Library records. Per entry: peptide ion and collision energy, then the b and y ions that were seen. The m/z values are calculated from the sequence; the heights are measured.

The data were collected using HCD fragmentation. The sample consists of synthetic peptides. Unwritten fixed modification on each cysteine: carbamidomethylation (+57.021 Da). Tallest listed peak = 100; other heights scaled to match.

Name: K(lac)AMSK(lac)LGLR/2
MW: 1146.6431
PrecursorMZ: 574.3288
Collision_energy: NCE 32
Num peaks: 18
175.119 20 y1
245.620 1 b4²⁺
272.160 52 b2
288.203 4 y2
329.716 1 y5²⁺
345.224 23 y3
373.232 1 y6²⁺
403.201 26 b3
438.752 2 y7²⁺
458.309 21 y4
474.271 1 y8²⁺
490.233 3 b4
658.425 14 y5
690.349 3 b5
745.457 60 y6
860.455 1 b7
876.497 100 y7
947.534 49 y8

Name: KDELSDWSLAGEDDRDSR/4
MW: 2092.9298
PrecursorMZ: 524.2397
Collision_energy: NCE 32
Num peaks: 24
175.119 19 y1
187.090 3 b3²⁺
244.129 4 b2
262.151 100 y2
267.143 6 y4²⁺
324.657 24 y5²⁺
377.178 5 y3
382.170 7 y6²⁺
437.701 3 b7²⁺
469.548 3 y12³⁺
475.202 57 y8²⁺
486.256 3 b4
510.721 85 y9²⁺
567.263 47 y10²⁺
573.277 7 b10²⁺
573.288 7 b5
610.779 38 y11²⁺
666.309 1 b12²⁺
688.315 33 b6
761.332 3 y13²⁺
763.333 2 y6
874.394 13 b7
960.416 4 b17²⁺
961.426 23 b8

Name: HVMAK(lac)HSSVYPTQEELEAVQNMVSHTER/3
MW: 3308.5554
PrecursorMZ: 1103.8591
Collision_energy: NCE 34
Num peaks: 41
175.119 22 y1
237.135 38 b2
304.162 5 y2
388.697 5 b6²⁺
405.209 13 y3
432.213 4 b7²⁺
439.212 6 b4
475.729 16 b8²⁺
525.263 9 b9²⁺
542.268 17 y4
606.795 13 b10²⁺
629.300 36 y5
639.328 23 b5
655.322 4 b11²⁺
728.369 27 y6
769.875 7 b13²⁺
776.387 18 b6
834.396 10 b14²⁺
859.409 17 y7
863.419 11 b7
886.418 4 y15²⁺
898.917 27 b15²⁺
950.447 7 y16²⁺
950.451 7 b8
955.459 13 b16²⁺
973.452 41 y8
1019.981 14 b17²⁺
1049.497 42 y18²⁺
1049.520 42 b9
1055.499 10 b18²⁺
1101.511 71 y9
1200.579 41 y10
1212.583 100 b10
1267.595 6 y22²⁺
1271.616 59 y11
1336.125 7 y23²⁺
1384.655 8 b24²⁺
1400.659 35 y12
1513.743 15 y13
1642.785 11 y14
1771.828 9 y15

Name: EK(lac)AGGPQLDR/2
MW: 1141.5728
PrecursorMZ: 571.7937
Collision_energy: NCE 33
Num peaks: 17
175.119 24 y1
290.146 7 y2
314.674 6 y5²⁺
330.166 11 b2
343.185 1 y6²⁺
371.696 1 y7²⁺
401.203 4 b3
403.230 9 y3
407.214 1 y8²⁺
458.225 1 b4
507.272 2 y9²⁺
515.246 1 b5
531.289 1 y4
628.341 15 y5
685.363 15 y6
742.384 60 y7
813.421 100 y8

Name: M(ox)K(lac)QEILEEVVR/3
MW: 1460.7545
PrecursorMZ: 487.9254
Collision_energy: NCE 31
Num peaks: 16
175.119 100 y1
238.612 3 b3²⁺
274.187 5 y2
303.134 2 b4²⁺
316.174 13 y5²⁺
348.159 5 b2
373.256 5 y3
476.217 6 b3
480.739 1 b7²⁺
502.298 17 y4
545.260 3 b8²⁺
605.260 17 b4
631.341 23 y5
718.344 10 b5
744.425 7 y6
831.428 1 b6

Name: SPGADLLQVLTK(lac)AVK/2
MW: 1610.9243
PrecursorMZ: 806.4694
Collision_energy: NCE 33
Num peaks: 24
147.113 26 y1
185.092 36 b2
242.114 64 b3
246.181 19 y2
313.151 30 b4
317.218 26 y3
428.178 57 b5
517.334 30 y4
541.262 31 b6
618.382 52 y5
654.346 21 b7
731.466 61 y6
762.953 28 y14²⁺
782.404 16 b8
830.535 67 y7
881.473 15 b9
958.593 100 y8
994.557 5 b10
1071.677 100 y9
1095.604 4 b11
1184.761 38 y10
1299.788 51 y11
1370.825 12 y12
1427.847 37 y13

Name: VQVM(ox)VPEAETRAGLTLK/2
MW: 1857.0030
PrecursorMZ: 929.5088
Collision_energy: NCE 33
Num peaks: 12
147.113 85 y1
228.134 42 b2
260.197 100 y2
327.203 25 b3
474.238 38 b4
573.307 64 b5
670.359 21 b6
749.390 11 b14²⁺
799.402 41 b7
870.439 34 b8
999.482 88 b9
1256.630 12 b11

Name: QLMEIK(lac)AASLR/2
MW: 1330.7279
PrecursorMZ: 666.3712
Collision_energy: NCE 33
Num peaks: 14
175.119 59 y1
242.150 69 b2
288.203 11 y2
373.190 8 b3
375.235 17 y3
446.272 21 y4
479.257 10 b8²⁺
517.309 44 y5
717.425 67 y6
830.509 41 y7
957.507 100 b8
959.552 49 y8
1090.593 81 y9
1203.677 7 y10

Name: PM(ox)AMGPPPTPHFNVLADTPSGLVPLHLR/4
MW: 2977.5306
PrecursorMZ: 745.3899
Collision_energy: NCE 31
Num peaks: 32
175.119 53 y1
245.095 16 b2
288.203 13 y2
316.133 13 b3
318.203 32 y5²⁺
367.737 6 y6²⁺
425.262 3 y3
447.173 4 b4
504.194 5 b5
544.832 6 y10²⁺
565.760 3 b11²⁺
635.399 100 y5
734.467 10 y6
744.930 13 y14²⁺
802.392 6 b15²⁺
837.910 1 b16²⁺
847.551 15 y7
888.476 3 y25³⁺
895.424 6 b17²⁺
904.573 6 y8
945.948 6 b18²⁺
991.605 20 y9
993.453 2 b10
993.550 1 y18²⁺
1037.990 3 b20²⁺
1088.657 9 y10
1189.705 2 y11
1266.690 1 y24²⁺
1304.732 2 y12
1367.729 1 y26²⁺
1375.769 1 y13
1890.888 2 b18